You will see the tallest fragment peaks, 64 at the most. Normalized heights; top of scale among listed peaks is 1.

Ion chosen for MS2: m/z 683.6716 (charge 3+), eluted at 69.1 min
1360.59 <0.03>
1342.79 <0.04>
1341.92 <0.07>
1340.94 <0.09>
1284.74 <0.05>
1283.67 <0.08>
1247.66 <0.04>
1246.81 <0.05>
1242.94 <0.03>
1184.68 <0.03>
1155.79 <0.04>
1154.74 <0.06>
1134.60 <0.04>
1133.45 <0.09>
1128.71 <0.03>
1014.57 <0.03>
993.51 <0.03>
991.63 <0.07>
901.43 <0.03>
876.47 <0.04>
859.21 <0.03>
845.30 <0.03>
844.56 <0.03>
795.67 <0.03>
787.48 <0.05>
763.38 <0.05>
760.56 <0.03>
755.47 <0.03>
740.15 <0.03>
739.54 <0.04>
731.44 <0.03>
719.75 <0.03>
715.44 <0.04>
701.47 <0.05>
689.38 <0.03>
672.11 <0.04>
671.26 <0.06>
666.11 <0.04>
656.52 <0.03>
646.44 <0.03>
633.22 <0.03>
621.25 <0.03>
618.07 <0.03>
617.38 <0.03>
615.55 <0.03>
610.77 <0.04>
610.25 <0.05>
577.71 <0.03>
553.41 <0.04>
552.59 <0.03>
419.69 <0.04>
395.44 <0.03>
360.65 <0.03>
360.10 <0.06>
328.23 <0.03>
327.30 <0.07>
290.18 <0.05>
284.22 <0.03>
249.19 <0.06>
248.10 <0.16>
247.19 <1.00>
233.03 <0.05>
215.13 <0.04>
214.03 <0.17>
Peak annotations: 214.03: b2, 247.19: y2, 327.30: b3, 360.10: y3, 763.38: b7, 876.47: b8, 991.63: b9, 1154.74: b10, 1155.79: b10+i, 1283.67: b11, 1284.74: b11+i, 1340.94: b12, 1341.92: b12+i
Call: VNLIGEHIDYEGYSVLPM - secure, 99%
Molecular formula: C93H141N21O29S
Precursor mass error: +0.2 ppm
Bond coverage: 10 of 17
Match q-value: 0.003
Order not fixed by the main ion series: V1-N2, I4-H7, Y13-V15, P17-M18

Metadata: Organism of origin: Arabidopsis thaliana. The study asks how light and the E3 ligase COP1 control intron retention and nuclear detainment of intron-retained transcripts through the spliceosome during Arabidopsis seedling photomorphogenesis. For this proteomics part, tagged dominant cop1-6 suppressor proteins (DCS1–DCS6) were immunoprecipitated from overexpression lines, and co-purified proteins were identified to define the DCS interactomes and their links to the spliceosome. Experimental condition: genotype: DCS4 overexpression (Flag tag); treatment: immunoprecipitation bait DCS4 (Flag tag). The enzyme used for digestion was trypsin. How were the spectra acquired? On Orbitrap Fusion, using HCD. The fragment scans are low resolution (about ±0.5 m/z).